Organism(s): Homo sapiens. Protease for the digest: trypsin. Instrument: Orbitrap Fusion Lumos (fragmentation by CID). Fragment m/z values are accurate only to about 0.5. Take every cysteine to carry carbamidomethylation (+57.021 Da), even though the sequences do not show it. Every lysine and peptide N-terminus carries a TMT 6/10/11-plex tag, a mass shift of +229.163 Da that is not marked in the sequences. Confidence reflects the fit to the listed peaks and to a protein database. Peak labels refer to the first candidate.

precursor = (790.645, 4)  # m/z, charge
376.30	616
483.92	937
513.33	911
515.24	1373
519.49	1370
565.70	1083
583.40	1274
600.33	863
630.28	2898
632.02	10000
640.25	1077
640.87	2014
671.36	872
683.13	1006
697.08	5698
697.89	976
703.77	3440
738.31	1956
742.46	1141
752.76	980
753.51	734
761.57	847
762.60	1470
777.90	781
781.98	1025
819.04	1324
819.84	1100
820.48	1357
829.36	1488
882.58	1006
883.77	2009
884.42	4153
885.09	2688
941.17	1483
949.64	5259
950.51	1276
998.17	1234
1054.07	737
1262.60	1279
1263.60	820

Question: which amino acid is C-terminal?
Lysine, written K.

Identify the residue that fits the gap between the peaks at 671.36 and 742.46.
A gap of 71.10 fits alanine (A), residue mass 71.04.

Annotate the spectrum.
376.30	y1
483.92	b6^2
513.33	y2
515.24	b3
519.49	b7^2
600.33	y3
632.02	y9^2
640.25	b9^2
671.36	y4
697.08	b10^2
742.46	y5
753.51	b11-18^2
761.57	y11^2
762.60	b11^2
777.90	y18^3
819.04	y12^2
829.36	b5
882.58	y20^3
883.77	b13^2
941.17	y14^2
949.64	b14^2
998.17	y15^2 or b15^2
1262.60	y9
1263.60	y9 iso1

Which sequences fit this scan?
IGDWQHAQNIMDQMPPYYAASHK
P(correct): 0.99

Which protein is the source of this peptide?
THO complex subunit 2 (THOC2, Q8NI27), residues 355 to 377.

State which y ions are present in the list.
y1, y2, y3, y4, y5, y9, y11, y12, y14, y18 and y20.

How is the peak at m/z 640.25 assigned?
m/z 640.25 is assigned as b9^2, that is, the first 9 residues (IGDWQHAQN), charge 2+.